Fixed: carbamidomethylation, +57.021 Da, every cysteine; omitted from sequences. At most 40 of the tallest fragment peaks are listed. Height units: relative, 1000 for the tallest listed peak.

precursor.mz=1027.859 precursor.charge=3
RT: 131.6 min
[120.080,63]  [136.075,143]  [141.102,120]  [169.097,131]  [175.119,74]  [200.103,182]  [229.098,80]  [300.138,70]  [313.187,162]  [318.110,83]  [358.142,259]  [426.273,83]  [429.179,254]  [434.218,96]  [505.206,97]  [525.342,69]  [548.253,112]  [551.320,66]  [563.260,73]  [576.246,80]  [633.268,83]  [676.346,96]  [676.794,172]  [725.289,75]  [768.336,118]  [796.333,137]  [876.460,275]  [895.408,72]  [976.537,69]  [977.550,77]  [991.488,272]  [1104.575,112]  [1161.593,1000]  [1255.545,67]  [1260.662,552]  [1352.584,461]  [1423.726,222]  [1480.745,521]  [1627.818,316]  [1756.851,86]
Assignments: 1352.58 is y12 | 200.10 is b2 | 676.79 is y12^2 | 313.19 is b3 | 136.08 is immonium Y | 426.27 is b4 | 576.25 is y10-NH3^2 | 525.34 is b5 | 1255.55 is y11 | 551.32 is y5 | 120.08 is immonium F
Best match: AQILVLTYPLIGNYGIPSDEEDEFGLSK
Reliability: probable, 90%
Calculated monoisotopic mass: 3080.5594 Da; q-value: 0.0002; Source protein: Multifunctional protein CAD (Cad, B2RQC6); Position in protein: 47-74; Species: Mus musculus; Precursor neutral mass: 3080.555 Da
Further peaks fit a co-eluting peptide: APMEFGYVGIDSILEQMR/2 at m/z 1028.50, with 169.10 is b2 | 175.12 is y1 | 300.14 is b3 | 429.18 is b4 | 434.22 is y3 | 563.26 is y4 | 633.27 is b6 | 676.35 is y5 | 796.33 is b7 | 876.46 is y7 | 895.41 is b8 | 991.49 is y8 | 1104.58 is y9 | 1161.59 is y10 | 1260.66 is y11 | 1423.73 is y12 | 1480.75 is y13 | 1627.82 is y14 | 1756.85 is y15

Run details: In terms of species, the sample is from Mus musculus. Proteins were digested with trypsin. Instrument: Orbitrap Exploris 480; fragmentation: HCD.